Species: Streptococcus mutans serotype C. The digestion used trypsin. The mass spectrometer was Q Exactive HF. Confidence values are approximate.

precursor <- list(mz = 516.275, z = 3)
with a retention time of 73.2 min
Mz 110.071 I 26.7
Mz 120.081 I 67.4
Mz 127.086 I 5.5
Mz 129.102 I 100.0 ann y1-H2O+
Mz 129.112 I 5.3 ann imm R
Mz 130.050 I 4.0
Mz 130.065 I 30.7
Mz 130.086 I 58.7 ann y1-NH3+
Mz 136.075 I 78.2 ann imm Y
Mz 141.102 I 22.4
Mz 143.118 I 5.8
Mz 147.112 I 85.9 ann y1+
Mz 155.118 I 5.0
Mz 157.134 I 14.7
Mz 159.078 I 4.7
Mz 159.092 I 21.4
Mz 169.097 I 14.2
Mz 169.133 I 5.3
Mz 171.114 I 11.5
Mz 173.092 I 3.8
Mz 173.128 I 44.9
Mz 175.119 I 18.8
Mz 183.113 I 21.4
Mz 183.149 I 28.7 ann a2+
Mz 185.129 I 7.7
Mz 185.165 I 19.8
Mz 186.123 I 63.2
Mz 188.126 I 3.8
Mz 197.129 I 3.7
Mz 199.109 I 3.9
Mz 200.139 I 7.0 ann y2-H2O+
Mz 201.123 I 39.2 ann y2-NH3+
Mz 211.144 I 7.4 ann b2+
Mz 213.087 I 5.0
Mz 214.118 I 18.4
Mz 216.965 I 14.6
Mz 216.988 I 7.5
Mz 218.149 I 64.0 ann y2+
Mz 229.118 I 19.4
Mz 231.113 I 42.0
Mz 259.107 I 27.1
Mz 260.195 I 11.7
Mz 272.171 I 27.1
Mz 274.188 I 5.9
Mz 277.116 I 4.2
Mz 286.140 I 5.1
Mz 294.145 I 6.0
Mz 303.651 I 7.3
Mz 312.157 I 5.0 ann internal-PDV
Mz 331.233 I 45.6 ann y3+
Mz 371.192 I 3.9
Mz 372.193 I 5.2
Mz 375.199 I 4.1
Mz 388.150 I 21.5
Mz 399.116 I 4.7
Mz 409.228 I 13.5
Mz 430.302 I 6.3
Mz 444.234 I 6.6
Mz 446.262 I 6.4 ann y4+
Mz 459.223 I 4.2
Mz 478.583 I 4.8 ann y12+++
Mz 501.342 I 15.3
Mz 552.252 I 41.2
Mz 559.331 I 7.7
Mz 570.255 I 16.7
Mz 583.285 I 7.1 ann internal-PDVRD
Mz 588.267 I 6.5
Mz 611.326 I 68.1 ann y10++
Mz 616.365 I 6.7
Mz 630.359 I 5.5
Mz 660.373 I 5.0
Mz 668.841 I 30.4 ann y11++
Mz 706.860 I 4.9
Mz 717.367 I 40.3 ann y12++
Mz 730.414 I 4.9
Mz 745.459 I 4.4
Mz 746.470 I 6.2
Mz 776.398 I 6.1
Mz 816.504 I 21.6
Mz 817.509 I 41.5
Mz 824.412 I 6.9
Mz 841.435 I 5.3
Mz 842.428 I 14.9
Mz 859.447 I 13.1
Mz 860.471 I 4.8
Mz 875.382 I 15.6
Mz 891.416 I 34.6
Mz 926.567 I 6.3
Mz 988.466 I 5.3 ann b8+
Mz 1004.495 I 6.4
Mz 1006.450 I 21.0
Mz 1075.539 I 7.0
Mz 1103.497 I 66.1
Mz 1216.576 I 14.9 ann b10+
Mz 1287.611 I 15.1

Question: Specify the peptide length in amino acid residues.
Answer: 13 residues.

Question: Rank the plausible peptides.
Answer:
1. IPDVRDYELDLAK | 99%